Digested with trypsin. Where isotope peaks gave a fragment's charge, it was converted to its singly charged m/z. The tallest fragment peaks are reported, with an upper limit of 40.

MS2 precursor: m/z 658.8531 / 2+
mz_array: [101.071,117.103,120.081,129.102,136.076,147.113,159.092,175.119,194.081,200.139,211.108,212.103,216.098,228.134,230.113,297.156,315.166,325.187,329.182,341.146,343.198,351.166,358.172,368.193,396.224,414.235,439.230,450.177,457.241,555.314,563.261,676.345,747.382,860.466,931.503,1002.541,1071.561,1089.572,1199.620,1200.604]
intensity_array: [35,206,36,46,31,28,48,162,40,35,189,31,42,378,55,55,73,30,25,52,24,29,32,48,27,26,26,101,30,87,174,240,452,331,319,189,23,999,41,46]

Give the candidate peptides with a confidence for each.
- VQSAALALIC(+57.02)DR (firm)

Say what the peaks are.
101.071 imm Q | 175.119 y1 | 200.139 a2 | 211.108 b2-NH3 | 212.103 SAA-H2O internal | 216.098 QS internal | 228.134 b2 | 230.113 SAA internal | 297.156 b3-H2O | 315.166 b3 | 343.198 SAAL internal | 358.172 QSAA internal | 368.193 b4-H2O | 439.230 b5-H2O | 450.177 y3 | 457.241 b5 | 563.261 y4 | 676.345 y5 | 747.382 y6 | 860.466 y7 | 931.503 y8 | 1002.541 y9 | 1071.561 y10-H2O | 1089.572 y10 | 1199.620 y11-H2O | 1200.604 y11-NH3

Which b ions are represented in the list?
b2, b3 and b5.

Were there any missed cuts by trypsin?
Count: 0.